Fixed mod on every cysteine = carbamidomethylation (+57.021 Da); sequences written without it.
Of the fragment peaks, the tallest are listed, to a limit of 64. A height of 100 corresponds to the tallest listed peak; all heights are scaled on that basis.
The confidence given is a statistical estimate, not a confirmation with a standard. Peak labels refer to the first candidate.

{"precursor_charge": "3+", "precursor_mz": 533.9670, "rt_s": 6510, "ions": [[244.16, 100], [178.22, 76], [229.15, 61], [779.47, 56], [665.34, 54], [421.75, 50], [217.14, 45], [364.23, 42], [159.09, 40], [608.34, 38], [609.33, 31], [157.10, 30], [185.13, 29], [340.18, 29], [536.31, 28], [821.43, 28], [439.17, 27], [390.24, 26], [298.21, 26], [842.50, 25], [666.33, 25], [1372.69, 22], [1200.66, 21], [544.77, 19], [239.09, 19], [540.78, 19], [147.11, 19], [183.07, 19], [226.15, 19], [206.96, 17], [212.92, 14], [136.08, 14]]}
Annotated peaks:
y1: 147.11
y2: 244.16
y7: 779.47
y7^2: 390.24
b2: 157.10
b7: 821.43
y2-H2O: 226.15
int. LLH: 364.23
int. HWD: 439.17
int. PPELV: 536.31
imm. W: 159.09
Top hit: GVLLHWDPPELVPK
Match confidence: 0.90
Next best: none
Modifications: none
Calculated mass: 1598.8821 Da
Precursor mass error: -1.8 ppm
Intensity explained: 39%
Backbone bonds with an ion: 4 of 13
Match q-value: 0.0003
Protein match: Protein turtle homolog A (IGSF9, Q9P2J2)
Position in protein: 638-651
Neutral mass: 1598.879 Da
Order not shown by the fragments: G1-V2, L3-D7, P8-V12

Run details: In terms of species, the sample is from Homo sapiens. Conditions of this sample: material: retinal pigment epithelium, organelle-enriched fraction; clinical group: early AMD (Minnesota Grading System stage 2). For digestion, trypsin was used. The mass spectrometer was Orbitrap Fusion Lumos.